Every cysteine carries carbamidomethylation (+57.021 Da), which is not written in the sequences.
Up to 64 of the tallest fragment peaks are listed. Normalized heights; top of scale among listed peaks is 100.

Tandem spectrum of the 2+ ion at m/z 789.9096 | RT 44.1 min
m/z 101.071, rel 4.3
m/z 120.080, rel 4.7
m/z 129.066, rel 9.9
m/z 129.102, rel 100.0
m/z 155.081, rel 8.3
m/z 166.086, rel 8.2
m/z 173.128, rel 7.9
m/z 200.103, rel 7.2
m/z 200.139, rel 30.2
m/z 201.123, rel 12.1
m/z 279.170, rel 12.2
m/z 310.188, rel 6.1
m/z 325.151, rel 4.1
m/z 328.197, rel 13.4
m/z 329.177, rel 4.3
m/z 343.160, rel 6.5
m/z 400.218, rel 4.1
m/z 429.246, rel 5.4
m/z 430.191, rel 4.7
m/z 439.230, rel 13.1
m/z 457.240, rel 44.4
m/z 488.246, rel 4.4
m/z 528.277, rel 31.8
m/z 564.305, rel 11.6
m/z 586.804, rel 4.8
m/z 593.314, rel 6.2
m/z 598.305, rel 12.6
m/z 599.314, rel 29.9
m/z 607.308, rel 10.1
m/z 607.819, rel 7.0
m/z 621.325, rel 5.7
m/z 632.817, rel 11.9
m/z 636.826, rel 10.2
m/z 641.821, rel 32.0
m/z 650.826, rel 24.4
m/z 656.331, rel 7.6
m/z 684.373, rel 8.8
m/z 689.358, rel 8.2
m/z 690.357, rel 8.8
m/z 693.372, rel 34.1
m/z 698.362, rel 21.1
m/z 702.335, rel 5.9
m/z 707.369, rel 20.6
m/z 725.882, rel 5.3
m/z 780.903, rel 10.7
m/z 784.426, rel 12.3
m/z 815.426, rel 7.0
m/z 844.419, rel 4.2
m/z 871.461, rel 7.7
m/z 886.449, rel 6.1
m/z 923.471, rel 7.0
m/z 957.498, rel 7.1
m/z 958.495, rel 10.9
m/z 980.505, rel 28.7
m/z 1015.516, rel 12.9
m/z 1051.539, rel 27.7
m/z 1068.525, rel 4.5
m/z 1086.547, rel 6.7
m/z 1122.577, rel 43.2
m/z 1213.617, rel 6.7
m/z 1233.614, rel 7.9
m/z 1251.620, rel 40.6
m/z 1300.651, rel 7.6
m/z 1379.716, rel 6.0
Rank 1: GAAKEAAGKSSGPTSLF
Match confidence: 0.99
Elemental formula: C68H111N19O24
Calculated mass: 1577.8049 Da
Precursor error: -0.2 ppm
Cleavages seen: 14 of 16
Source protein: Heterogeneous nuclear ribonucleoprotein U (HNRNPU, Q00839)
Protein's organism: Homo sapiens
Measured neutral mass: 1577.805 Da
Matched peaks:
m/z 101.071, rel 4.3, annotation a2
m/z 120.080, rel 4.7, annotation imm F
m/z 129.066, rel 9.9, annotation b2
m/z 129.102, rel 100.0, annotation ?
m/z 155.081, rel 8.3, annotation GP internal
m/z 166.086, rel 8.2, annotation y1
m/z 173.128, rel 7.9, annotation SL-CO internal
m/z 200.103, rel 7.2, annotation b3
m/z 200.139, rel 30.2, annotation AK internal
m/z 201.123, rel 12.1, annotation SL internal
m/z 279.170, rel 12.2, annotation y2
m/z 310.188, rel 6.1, annotation b4-H2O
m/z 325.151, rel 4.1, annotation ?
m/z 328.197, rel 13.4, annotation b4
m/z 329.177, rel 4.3, annotation ?
m/z 343.160, rel 6.5, annotation SGPT internal
m/z 400.218, rel 4.1, annotation AAKE internal
m/z 429.246, rel 5.4, annotation a5
m/z 430.191, rel 4.7, annotation ?
m/z 439.230, rel 13.1, annotation b5-H2O
m/z 457.240, rel 44.4, annotation b5
m/z 488.246, rel 4.4, annotation ?
m/z 528.277, rel 31.8, annotation b6
m/z 564.305, rel 11.6, annotation y5
m/z 586.804, rel 4.8, annotation ?
m/z 593.314, rel 6.2, annotation ?
m/z 598.305, rel 12.6, annotation b14-H2O++
m/z 599.314, rel 29.9, annotation b7
m/z 607.308, rel 10.1, annotation b14++
m/z 607.819, rel 7.0, annotation ?
m/z 621.325, rel 5.7, annotation y6
m/z 632.817, rel 11.9, annotation ?
m/z 636.826, rel 10.2, annotation ?
m/z 641.821, rel 32.0, annotation b15-H2O++
m/z 650.826, rel 24.4, annotation b15++
m/z 656.331, rel 7.6, annotation b8
m/z 684.373, rel 8.8, annotation ?
m/z 689.358, rel 8.2, annotation ?
m/z 690.357, rel 8.8, annotation y14++
m/z 693.372, rel 34.1, annotation ?
m/z 698.362, rel 21.1, annotation b16-H2O++
m/z 702.335, rel 5.9, annotation ?
m/z 707.369, rel 20.6, annotation b16++
m/z 725.882, rel 5.3, annotation y15++
m/z 780.903, rel 10.7, annotation p-H2O++
m/z 784.426, rel 12.3, annotation b9
m/z 815.426, rel 7.0, annotation ?
m/z 844.419, rel 4.2, annotation ?
m/z 871.461, rel 7.7, annotation b10
m/z 886.449, rel 6.1, annotation ?
m/z 923.471, rel 7.0, annotation ?
m/z 957.498, rel 7.1, annotation ?
m/z 958.495, rel 10.9, annotation b11
m/z 980.505, rel 28.7, annotation y10
m/z 1015.516, rel 12.9, annotation b12
m/z 1051.539, rel 27.7, annotation y11
m/z 1068.525, rel 4.5, annotation ?
m/z 1086.547, rel 6.7, annotation ?
m/z 1122.577, rel 43.2, annotation y12
m/z 1213.617, rel 6.7, annotation b14
m/z 1233.614, rel 7.9, annotation y13-H2O
m/z 1251.620, rel 40.6, annotation y13
m/z 1300.651, rel 7.6, annotation b15
m/z 1379.716, rel 6.0, annotation y14

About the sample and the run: The material is from Homo sapiens. MS/MS fragmentation: HCD.